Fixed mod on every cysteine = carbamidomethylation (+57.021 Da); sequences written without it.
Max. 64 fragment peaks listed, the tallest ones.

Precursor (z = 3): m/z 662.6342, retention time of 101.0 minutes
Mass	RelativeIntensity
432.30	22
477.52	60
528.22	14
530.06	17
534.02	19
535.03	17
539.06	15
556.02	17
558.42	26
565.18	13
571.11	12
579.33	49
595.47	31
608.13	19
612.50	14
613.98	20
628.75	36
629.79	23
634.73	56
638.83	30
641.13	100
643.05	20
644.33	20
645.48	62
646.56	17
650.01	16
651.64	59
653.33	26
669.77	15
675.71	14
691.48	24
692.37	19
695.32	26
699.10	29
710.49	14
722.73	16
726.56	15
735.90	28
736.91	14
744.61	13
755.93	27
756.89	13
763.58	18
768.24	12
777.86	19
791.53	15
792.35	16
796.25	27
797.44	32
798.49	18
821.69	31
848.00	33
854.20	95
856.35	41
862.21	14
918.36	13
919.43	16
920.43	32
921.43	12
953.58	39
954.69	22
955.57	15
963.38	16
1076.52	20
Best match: CDLSNEEDILSMFSAVR - 0.99
Theoretical neutral mass: 1984.8870 Da | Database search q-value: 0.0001 | Organism: Mus musculus | Precursor neutral mass: 1984.881 Da | Order not shown by the fragments: C1-D2, L3-S4, E7-D8, A15-R17
Fragment matches:
ion	m/z
y4	432.30
b9 2+	539.06
y5	579.33
b10 2+	595.47
y11 2+	634.73
b11 2+	638.83
y12 2+	699.10
y6	710.49
y13 2+	755.93
b13 2+	777.86
y7	797.44
y7 iso1	798.49
b14 2+	821.69
y15 2+	856.35
b8	963.38
b9	1076.52

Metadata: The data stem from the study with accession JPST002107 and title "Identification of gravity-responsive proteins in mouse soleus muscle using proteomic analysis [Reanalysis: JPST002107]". The sample is from Mus musculus. The sample was digested using trypsin. Run on LTQ Orbitrap Elite, fragmented with CID. Fragment tolerance: 0.5 m/z.